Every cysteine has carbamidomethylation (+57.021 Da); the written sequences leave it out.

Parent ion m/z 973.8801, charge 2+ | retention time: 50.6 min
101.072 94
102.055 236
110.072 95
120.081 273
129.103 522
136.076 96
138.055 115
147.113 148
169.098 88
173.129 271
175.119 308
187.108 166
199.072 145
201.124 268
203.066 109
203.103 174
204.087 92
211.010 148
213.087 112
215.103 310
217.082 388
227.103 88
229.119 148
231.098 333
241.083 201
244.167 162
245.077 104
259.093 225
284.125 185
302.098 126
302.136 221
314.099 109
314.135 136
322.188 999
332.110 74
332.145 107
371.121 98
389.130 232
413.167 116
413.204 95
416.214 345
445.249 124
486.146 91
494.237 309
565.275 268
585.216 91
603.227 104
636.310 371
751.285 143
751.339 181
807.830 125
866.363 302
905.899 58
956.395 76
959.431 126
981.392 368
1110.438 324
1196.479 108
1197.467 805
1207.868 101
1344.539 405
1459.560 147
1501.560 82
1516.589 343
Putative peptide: VDSEGDFSEN[Deamidated]DDAAGDFR
Estimated probability: 99%
PTMs: deamidation on N10; Chemical formula: C79H111N21O37; Calculated mass: 1945.7450 Da; Bond coverage: 15 of 17; Species: Homo sapiens
Fragment ions: 102.055: Imm-E | 120.081: Imm-F | 175.119: y1 | 187.108: a2 | 199.072: SE-H2O internal | 203.066: DS internal | 215.103: b2 | 217.082: SE internal | 245.077: EN[Deamidated] internal | 284.125: b3-H2O | 302.098: EGD internal | 302.136: b3 | 314.099: DSE-H2O internal | 322.188: y2 | 332.110: DSE internal | 389.130: DSEG internal | 413.167: b4-H2O | 494.237: y4 | 565.275: y5 | 585.216: b6-H2O | 603.227: b6 | 636.310: y6 | 751.339: y7 | 866.363: y8 | 981.392: y9 | 1110.438: y10 | 1197.467: y11 | 1344.539: y12 | 1459.560: y13 | 1516.589: y14

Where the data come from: The sample was sourced from Homo sapiens. Recorded for this sample: material: bladder tissue; method: LC-MS/MS, Q Exactive HF. The digesting enzyme was trypsin. Peptide fragmentation: HCD.